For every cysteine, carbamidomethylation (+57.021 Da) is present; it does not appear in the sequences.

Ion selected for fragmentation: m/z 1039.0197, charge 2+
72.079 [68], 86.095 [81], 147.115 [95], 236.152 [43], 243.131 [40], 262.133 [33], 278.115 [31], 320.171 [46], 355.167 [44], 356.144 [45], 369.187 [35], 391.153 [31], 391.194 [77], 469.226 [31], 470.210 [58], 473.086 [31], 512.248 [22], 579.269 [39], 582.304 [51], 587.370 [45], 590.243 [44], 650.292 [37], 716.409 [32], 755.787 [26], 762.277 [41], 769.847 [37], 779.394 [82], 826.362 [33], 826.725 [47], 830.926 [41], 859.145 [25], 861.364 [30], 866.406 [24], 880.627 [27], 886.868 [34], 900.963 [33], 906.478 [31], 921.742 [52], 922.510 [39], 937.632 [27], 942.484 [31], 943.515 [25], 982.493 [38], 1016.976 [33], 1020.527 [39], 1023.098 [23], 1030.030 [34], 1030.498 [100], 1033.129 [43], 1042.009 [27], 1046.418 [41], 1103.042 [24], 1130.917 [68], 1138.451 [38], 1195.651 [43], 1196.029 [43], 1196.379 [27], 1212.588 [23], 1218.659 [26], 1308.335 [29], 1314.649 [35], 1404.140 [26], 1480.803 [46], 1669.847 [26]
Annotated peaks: 147.12 is y1 | 262.13 is y2 | 587.37 is y5 | 716.41 is y6 | 1314.65 is y11 | 779.39 is y14^2+ | 278.12 is b2 | 391.19 is b3 | 590.24 is b5-17 | 861.36 is b8-17 | 1030.50 is parent-17^2+ | 356.14 is int(PEE) | 469.23 is int(PEEL) | 582.30 is int(PEELL) | 72.08 is immonium V | 86.10 is immonium L/I
Assignment: NYIESGVDEKPEELLVDK 0.90
Modifications: none
Monoisotopic mass: 2076.0263 Da
Error: -0.7 ppm
Intensity explained: 34%
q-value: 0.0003
Source protein: Catalase-peroxidase (perA, I3R5Q4)
Protein's organism: Haloferax mediterranei
Neutral mass: 2076.025 Da
Residues whose order the peaks leave open: N1-Y2, S5-V7, D8-E12, L14-V16

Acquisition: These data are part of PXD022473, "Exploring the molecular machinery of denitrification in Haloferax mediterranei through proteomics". The biological source of the sample is Haloferax mediterranei ATCC 33500. The sample: strain: R-4 (ATCC 33500); material: membrane fraction (detergent micelles); genotype: wild type; treatment: anaerobic with 50 mM nitrate (denitrifying); time: 6 days anaerobic incubation; medium: 20% salt water with 0.5% yeast extract; extract: Triton X-100 solubilised membrane proteins; method: reversed-phase peptide LC, positive ESI QTOF, Auto MS/MS. The proteins were cleaved with trypsin. Precursor fragmentation: CID.